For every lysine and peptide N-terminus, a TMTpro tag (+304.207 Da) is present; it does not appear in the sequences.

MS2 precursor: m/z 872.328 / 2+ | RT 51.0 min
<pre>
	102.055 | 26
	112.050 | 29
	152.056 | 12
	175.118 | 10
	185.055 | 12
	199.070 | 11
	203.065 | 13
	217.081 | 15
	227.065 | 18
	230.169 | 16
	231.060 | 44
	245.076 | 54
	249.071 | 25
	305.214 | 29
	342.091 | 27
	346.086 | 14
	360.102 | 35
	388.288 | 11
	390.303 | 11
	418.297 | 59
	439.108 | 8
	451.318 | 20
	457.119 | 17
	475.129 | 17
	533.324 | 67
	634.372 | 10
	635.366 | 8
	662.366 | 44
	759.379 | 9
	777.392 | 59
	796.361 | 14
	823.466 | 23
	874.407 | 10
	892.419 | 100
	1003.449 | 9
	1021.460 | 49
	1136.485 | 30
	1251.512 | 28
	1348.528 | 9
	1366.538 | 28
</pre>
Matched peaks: 102.055 [E immonium] | 217.081 [internal DE-CO] | 227.065 [internal DE-H2O] | 231.060 [y2-H2O+] | 245.076 [internal DE] | 249.071 [y2+] | 305.214 [cleaved tag] | 346.086 [internal DDD] | 360.102 [y3-H2O+] | 390.303 [a1+] | 418.297 [b1+] | 475.129 [y4-H2O+] | 533.324 [b2+] | 634.372 [a3+] | 662.366 [b3+] | 759.379 [b4-H2O+] | 777.392 [b4+] | 874.407 [b5-H2O+] | 892.419 [b5+] | 1003.449 [b6-H2O+] | 1021.460 [b6+] | 1136.485 [b7+] | 1251.512 [b8+] | 1348.528 [b9-H2O+] | 1366.538 [b9+]
Leading candidate: LDEDDEDDDEDD
Reliability: 99%
Not ruled out: nothing close
Mods: only the fixed ones; Formula: C61[13C]7H99N13[15N]2O38; Calculated mass: 1742.6451 Da; Matched intensity: 77%; Peptide ends: one end was not made by the enzyme; Stretches of unproven order: none

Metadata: Sample conditions: fraction: 1. Protease for the digest: trypsin. Method used for fragmentation: HCD.